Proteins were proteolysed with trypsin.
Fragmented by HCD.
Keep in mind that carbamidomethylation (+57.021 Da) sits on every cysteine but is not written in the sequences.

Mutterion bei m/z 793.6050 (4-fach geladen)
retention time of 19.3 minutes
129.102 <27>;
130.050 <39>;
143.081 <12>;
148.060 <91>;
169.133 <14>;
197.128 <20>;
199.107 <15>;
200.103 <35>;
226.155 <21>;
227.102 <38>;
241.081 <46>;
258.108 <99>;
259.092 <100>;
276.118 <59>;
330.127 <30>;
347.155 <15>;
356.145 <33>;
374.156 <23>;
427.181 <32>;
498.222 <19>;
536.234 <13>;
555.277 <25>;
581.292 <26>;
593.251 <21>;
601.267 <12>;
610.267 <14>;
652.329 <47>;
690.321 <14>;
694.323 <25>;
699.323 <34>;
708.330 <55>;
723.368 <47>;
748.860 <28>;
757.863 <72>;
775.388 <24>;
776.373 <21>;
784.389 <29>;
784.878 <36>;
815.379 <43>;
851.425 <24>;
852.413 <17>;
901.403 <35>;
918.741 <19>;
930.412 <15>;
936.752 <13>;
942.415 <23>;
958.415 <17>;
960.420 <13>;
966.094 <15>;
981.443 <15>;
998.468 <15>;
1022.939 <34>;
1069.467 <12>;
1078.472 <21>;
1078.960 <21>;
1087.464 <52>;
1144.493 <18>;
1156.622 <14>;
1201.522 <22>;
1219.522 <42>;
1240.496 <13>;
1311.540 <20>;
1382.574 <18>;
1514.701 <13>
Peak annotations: 130.050 -> y1-H2O; 143.081 -> int(AA); 148.060 -> y1; 169.133 -> int(PV-CO); 197.128 -> int(PV); 199.107 -> int(TP); 200.103 -> int(AQ); 226.155 -> int(PK); 227.102 -> int(EP); 258.108 -> y2-H2O; 259.092 -> y2-NH3; 276.118 -> y2; 330.127 -> y3-NH3; 347.155 -> y3; 356.145 -> int(EEP); 427.181 -> int(PEEA); 498.222 -> int(PEEAA); 581.292 -> int(PKPEE); 601.267 -> b16^3; 610.267 -> b10^2; 652.329 -> int(PKPEEA); 699.323 -> b12-H2O^2; 708.330 -> b12^2; 748.860 -> b13-H2O^2; 757.863 -> b13^2; 815.379 -> b14^2; 901.403 -> b16^2; 918.741 -> b25^3; 942.415 -> b26^3; 958.415 -> b18^2; 966.094 -> b27^3; 981.443 -> y9-NH3; 998.468 -> y9; 1022.939 -> b19^2; 1078.472 -> b20-H2O^2; 1078.960 -> b20-NH3^2; 1087.464 -> b20^2; 1201.522 -> b10-H2O; 1219.522 -> b10; 1514.701 -> b13
ID: ESEEKKEEETPVVN(+0.98)GDGGEEPKPEEAAQE
Estimated probability: 85%
Other contenders: another sequence or form, probability 15%
Modifications: deamidation on N14; Chemical formula: C130H203N33O59; Cleavages seen: 12 of 28; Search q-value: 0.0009; Observed mass: 3170.391 Da; Order not fixed by the main ion series: E1-T10, P11-V12, G15-D16, P21-E25